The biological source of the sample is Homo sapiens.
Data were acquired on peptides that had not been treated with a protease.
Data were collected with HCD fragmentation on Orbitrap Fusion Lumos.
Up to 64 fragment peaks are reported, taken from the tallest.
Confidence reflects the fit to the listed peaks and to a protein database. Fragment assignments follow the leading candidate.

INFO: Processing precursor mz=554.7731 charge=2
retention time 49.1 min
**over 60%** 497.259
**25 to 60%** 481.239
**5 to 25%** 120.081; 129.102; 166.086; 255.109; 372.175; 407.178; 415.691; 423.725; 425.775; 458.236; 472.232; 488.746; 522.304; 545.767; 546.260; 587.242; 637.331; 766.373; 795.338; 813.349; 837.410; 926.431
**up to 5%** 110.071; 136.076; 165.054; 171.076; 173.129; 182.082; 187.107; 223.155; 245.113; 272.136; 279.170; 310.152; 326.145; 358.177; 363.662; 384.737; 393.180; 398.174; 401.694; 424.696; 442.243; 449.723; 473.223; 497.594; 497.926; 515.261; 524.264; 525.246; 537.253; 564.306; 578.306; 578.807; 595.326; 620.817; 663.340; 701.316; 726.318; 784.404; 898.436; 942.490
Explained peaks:
mz,ion
120.081,F immonium
166.086,y1
255.109,b2-NH3
272.136,b2
279.170,y2
326.145,b3-NH3
363.662,b6-NH3 2+
372.175,b6 2+
407.178,b7-NH3 2+
415.691,b7 2+
472.232,b8 2+
488.746,y8-NH3 2+
497.259,y8 2+
522.304,y4
545.767,precursor-H2O 2+
546.260,precursor-NH3 2+
587.242,b5
637.331,y5
726.318,b6-NH3
766.373,y6
813.349,b7-NH3
837.410,y7
926.431,b8-NH3
Suggested sequence: DRAEDRSIF
Match confidence: almost certain
Competing matches: none found
Calculated monoisotopic mass: 1107.5309 Da; Error: +0.7 ppm; Matched intensity: 64%; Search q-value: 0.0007; Protein: Carbamoyl-phosphate synthase [ammonia], mitochondrial (CPS1, P31327); Species: Homo sapiens; Precursor neutral mass: 1107.532 Da; Residues whose order the peaks leave open: none